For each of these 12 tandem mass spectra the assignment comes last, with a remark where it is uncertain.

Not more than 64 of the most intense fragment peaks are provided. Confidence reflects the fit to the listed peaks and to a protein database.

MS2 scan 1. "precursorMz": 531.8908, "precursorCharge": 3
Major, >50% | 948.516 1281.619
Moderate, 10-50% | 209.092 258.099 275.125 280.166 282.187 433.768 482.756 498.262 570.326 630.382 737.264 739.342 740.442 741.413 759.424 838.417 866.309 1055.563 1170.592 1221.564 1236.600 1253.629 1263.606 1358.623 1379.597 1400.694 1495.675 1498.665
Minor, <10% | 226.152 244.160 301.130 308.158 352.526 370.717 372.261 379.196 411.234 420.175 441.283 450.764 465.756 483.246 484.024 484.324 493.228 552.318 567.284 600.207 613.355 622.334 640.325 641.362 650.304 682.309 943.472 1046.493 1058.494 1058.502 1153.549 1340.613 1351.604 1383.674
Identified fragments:
282.187 y2
411.234 y3
498.262 y4
630.382 y5
759.424 y6
275.125 b2
613.355 y5-NH3
741.413 y6-H2O
943.472 y8-H3PO4
1058.502 y9-H3PO4
1221.564 y10-H3PO4
1358.623 y11-H3PO4
420.175 b3-H2O
737.264 b6-H3PO4
866.309 b7-H3PO4
Candidates:
1. HHYDS[Phospho]DEK[Label:2H(4)]SETR[Label:13C(6)] (confidence 99%)

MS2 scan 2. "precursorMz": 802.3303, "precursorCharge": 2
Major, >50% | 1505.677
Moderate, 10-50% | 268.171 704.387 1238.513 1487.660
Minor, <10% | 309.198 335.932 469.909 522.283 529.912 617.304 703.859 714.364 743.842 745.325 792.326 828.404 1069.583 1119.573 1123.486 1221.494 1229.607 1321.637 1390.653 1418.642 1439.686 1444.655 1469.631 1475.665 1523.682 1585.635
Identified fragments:
268.171 y2
617.304 y5
714.364 y6
828.404 y7
1119.573 y9
1321.637 y11
1390.653 y12-H3PO4
792.326 b7-H3PO4
1123.486 b10-H3PO4
1238.513 b11-H3PO4
Candidates:
1. DS[Phospho]SDR[Label:13C(6)]ENPPHDSR[Label:13C(6)] (confidence 75%)
2. DSS[Phospho]DR[Label:13C(6)]ENPPHDSR[Label:13C(6)] (confidence 20%)

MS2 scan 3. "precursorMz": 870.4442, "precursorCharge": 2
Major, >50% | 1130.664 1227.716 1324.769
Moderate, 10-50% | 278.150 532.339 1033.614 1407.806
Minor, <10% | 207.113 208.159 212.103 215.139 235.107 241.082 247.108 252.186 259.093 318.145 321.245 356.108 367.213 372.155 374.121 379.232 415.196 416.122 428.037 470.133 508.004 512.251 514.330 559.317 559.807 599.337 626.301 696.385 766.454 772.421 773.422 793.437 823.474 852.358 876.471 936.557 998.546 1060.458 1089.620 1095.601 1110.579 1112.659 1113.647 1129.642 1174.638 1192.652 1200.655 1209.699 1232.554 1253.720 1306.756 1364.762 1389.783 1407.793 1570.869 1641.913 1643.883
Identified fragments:
208.159 y2
321.245 y3
532.339 y5
766.454 y7
823.474 y8
936.557 y9
1033.614 y10
1130.664 y11
1227.716 y12
1324.769 y13
235.107 b2
416.122 b3
1407.806 y14-H3PO4
1570.869 y15-H3PO4
318.145 b3-H3PO4
415.196 b4-H3PO4
512.251 b5-H3PO4
876.471 b9-H3PO4
1110.579 b11-H3PO4
207.113 a2
212.103 int(PN)
Candidates:
1. AYT[Phospho]PPPPLGPHPNLGK[Label:2H(4)] (confidence 99%)

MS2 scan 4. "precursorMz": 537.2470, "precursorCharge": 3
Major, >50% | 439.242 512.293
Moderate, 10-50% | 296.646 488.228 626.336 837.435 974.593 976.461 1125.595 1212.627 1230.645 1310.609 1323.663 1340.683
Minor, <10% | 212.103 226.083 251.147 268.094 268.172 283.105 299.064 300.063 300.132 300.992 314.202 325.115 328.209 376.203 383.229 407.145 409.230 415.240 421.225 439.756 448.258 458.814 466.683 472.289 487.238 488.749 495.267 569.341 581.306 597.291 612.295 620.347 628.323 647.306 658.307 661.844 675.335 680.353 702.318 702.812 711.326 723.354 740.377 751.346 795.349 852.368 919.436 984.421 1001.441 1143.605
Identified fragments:
268.172 y2
415.240 y3
512.293 y4
626.336 y5
740.377 y6
837.435 y7
612.295 y10²⁺
1310.609 y11
300.132 b3
251.147 y2-NH3
495.267 y4-NH3
723.354 y6-NH3
1125.595 y10-H3PO4
1212.627 y11-H3PO4
1340.683 y12-H3PO4
711.326 y12-NH3²⁺
283.105 b3-NH3
675.335 b7-H3PO4
Candidates:
1. GNQSGR[Label:13C(6)]S[Phospho]PNNPFSR[Label:13C(6)] (confidence 90%)
2. GNQS[Phospho]GR[Label:13C(6)]SPNNPFSR[Label:13C(6)] (confidence 5%)

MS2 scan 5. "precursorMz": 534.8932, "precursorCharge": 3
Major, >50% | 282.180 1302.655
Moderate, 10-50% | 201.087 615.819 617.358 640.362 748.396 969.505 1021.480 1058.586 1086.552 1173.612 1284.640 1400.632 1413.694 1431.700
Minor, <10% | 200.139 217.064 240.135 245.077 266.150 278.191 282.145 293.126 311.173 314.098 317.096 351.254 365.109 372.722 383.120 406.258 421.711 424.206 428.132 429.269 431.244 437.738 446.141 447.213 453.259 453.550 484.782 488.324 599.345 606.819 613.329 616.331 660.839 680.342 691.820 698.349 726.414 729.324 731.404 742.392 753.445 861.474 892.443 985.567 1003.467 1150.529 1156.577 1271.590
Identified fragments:
351.254 y3
617.358 y5
748.396 y6
861.474 y7
431.244 y7²⁺
599.345 y5-H2O
1086.552 y9-H2O
Candidates:
1. ES[Phospho]SDENLMEHSLK[Label:2H(4)] (confidence 35%)
2. ESS[Phospho]DENLMEHSLK[Label:2H(4)] (confidence 35%)

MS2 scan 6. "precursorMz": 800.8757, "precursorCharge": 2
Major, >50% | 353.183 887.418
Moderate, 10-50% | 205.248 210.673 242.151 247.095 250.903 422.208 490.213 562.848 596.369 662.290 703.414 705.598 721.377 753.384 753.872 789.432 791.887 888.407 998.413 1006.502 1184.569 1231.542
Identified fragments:
490.213 y4
662.290 y6
887.418 y8
1231.542 y11
242.151 b2
789.432 y8-H3PO4
353.183 b3-NH3
Candidates:
1. QLQSEQPQTAAAR[Label:13C(6)]S[Phospho] (confidence 85%)

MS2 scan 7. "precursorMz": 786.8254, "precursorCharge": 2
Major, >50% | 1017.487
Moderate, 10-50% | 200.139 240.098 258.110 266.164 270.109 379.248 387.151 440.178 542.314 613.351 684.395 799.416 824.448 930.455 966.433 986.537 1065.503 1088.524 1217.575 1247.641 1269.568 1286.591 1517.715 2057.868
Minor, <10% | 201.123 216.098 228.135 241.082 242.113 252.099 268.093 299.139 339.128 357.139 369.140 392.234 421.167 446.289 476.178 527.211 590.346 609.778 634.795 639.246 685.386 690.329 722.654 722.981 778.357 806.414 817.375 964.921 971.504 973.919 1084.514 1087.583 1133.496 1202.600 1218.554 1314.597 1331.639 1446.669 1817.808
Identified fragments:
266.164 y2
379.248 y3
542.314 y4
613.351 y5
684.395 y6
799.416 y7
930.455 y8
1017.487 y9
1088.524 y10
1217.575 y11
1286.591 y12-H2O
258.110 b3-H3PO4
387.151 b4-H3PO4
Candidates:
1. TS[Phospho]SEASMDAAYLDK[Label:2H(4)] (confidence 40%)
2. T[Phospho]SSEASMDAAYLDK[Label:2H(4)] (confidence 35%)
3. TSS[Phospho]EASMDAAYLDK[Label:2H(4)] (confidence 25%)

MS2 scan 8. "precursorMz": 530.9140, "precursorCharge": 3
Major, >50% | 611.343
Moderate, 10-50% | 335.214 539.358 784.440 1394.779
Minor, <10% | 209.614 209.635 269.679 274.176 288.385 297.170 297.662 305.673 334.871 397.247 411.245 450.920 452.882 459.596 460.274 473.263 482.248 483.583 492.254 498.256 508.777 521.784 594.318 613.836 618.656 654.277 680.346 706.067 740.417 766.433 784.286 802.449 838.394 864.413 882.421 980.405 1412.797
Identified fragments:
335.214 y3
980.405 y8
611.343 b5
411.245 b7²⁺
882.421 y8-H3PO4
594.318 b5-NH3
297.170 b5-H2O²⁺
297.662 b5-NH3²⁺
498.256 precursor-H3PO4³⁺
Candidates:
1. R[Label:13C(6)]R[Label:13C(6)]GNDPLTS[Phospho]S[Phospho]PGR[Label:13C(6)] (confidence 25%)
2. R[Label:13C(6)]R[Label:13C(6)]GNDPLT[Phospho]SS[Phospho]PGR[Label:13C(6)] (confidence 15%)

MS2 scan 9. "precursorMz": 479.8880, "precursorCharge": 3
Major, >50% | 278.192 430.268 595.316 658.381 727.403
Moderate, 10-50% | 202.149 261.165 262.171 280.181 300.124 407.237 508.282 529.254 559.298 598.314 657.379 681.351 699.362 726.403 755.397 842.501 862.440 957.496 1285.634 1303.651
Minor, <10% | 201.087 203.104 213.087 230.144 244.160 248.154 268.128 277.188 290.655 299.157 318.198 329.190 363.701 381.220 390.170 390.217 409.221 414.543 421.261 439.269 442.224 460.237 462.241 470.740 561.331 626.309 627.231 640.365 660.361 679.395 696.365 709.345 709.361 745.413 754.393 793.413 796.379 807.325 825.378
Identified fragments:
278.192 y2
407.237 y3
508.282 y4
595.316 y5
696.365 y6
793.413 y7
261.165 y2-NH3
862.440 y8-H3PO4
213.087 b2-H2O
460.237 b4-H2O
627.231 b5-H2O
203.104 a2
Candidates:
1. ETDK[Label:2H(4)]S[Phospho]PTSTEPR[Label:13C(6)] (confidence 75%)
2. ET[Phospho]DK[Label:2H(4)]SPTSTEPR[Label:13C(6)] (confidence 25%)

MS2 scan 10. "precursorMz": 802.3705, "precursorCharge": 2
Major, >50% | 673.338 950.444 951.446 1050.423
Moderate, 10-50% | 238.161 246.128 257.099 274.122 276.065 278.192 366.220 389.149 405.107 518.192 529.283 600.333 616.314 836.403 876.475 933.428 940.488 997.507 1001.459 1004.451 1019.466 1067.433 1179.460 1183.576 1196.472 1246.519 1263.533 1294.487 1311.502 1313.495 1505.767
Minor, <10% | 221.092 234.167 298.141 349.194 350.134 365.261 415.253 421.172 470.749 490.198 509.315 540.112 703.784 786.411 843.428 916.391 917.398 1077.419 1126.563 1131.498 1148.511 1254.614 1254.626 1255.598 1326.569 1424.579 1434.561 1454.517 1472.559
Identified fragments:
278.192 y2
415.253 y3
600.333 y6
786.411 y7
843.428 y8
940.488 y9
470.749 y9²⁺
997.507 y10
1126.563 y11
1183.576 y12
1254.614 y13
221.092 b2
350.134 b3
421.172 b4
1326.569 b14
Candidates:
1. YGEAGEGPGWGGAHPR[Label:13C(6)] (confidence 99%)

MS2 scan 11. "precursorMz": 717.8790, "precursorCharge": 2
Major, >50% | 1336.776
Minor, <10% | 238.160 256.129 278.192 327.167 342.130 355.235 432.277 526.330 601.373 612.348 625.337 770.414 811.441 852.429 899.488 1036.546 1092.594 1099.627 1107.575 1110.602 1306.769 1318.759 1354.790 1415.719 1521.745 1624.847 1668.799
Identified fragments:
238.160 y2
355.235 b3
811.441 b7
526.330 y5-H3PO4
1110.602 y10-H3PO4
612.348 y11-H3PO4²⁺
1099.627 b10-H3PO4
Candidates:
1. LLQLVEDR[Label:13C(6)]GS[Phospho]GR[Label:13C(6)] (confidence 90%)

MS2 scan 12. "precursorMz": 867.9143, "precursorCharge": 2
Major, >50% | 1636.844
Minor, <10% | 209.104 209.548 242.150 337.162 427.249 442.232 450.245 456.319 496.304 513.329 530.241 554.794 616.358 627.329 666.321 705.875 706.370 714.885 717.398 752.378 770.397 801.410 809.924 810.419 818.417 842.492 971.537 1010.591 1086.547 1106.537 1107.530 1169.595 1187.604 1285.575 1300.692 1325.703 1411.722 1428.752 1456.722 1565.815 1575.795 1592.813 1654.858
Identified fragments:
1285.575 y10
209.104 b2
337.162 b3
450.245 b4
666.321 b6
513.329 y4-H3PO4
842.492 y7-H3PO4
971.537 y8-H3PO4
1187.604 y10-H3PO4
1300.692 y11-H3PO4
1428.752 y12-H3PO4
714.885 y12-H3PO4²⁺
1565.815 y13-H3PO4
1456.722 b13-H3PO4
Candidates:
1. AHQITDESLES[Phospho]TR[Label:13C(6)]R[Label:13C(6)] (confidence 55%)
2. AHQITDESLEST[Phospho]R[Label:13C(6)]R[Label:13C(6)] (confidence 30%)
3. AHQITDES[Phospho]LESTR[Label:13C(6)]R[Label:13C(6)] (confidence 10%)

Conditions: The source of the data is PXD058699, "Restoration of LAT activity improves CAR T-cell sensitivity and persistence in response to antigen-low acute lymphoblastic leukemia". Taxonomy: Homo sapiens. The peptides come from proteins digested with trypsin. The experiment used Q Exactive HF-X as its mass spectrometer. Fragment m/z values are singly charged equivalents where a charge could be assigned, and as recorded otherwise.